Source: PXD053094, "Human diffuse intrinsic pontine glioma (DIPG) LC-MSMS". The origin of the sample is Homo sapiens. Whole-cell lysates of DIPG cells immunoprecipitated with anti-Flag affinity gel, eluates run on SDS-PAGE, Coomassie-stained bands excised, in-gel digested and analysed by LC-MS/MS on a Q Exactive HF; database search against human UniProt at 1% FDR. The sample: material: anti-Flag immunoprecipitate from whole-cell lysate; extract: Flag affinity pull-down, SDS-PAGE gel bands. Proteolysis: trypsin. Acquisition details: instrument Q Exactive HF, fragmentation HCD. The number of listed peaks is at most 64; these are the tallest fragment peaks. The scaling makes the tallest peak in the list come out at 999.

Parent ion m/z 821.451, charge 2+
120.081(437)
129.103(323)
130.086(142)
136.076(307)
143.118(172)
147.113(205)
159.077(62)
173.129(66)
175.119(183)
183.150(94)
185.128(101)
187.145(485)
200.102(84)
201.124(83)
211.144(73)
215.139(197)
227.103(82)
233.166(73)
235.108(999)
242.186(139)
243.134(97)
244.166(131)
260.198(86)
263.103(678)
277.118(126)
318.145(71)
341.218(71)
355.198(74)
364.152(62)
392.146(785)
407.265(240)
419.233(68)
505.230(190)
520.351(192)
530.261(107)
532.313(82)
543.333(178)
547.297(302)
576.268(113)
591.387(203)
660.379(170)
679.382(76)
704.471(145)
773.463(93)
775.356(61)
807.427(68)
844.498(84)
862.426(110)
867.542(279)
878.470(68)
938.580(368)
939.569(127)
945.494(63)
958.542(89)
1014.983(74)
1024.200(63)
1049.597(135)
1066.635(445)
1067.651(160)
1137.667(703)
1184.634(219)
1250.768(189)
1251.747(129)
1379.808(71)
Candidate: DFELAQAYLALFLK [near certain]
Modifications: none
Elemental formula: C80H120N16O21
Matched intensity: 66%
Backbone bonds with an ion: 12 of 13
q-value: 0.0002
Measured neutral mass: 1640.887 Da
Residues whose order the peaks leave open: D1-F2
Fragment matches: 147.113 = y1+ +K, 260.198 = y2+ +L, 407.265 = y3+ +F, 520.351 = y4+ +L, 591.387 = y5+ +A, 704.471 = y6+ +L, 867.542 = y7+ +Y, 938.580 = y8+ +A, 1066.635 = y9+ +Q, 1137.667 = y10+ +A, 1379.808 = y12+ +EL, 263.103 = b2+ +DF, 392.146 = b3+ +E, 505.230 = b4+ +L, 576.268 = b5+ +A, 775.356 = b7+ +QA, 129.103 = y1-H2O+, 130.086 = y1-NH3+, 242.186 = y2-H2O+, 1049.597 = y9-NH3+, 235.108 = a2+, 364.152 = a3+, 185.128 = int. LA, 200.102 = int. AQ, 215.139 = int. EL-CO, 243.134 = int. EL, 277.118 = int. FE, 419.233 = int. AYLA, 120.081 = imm. F, 136.076 = imm. Y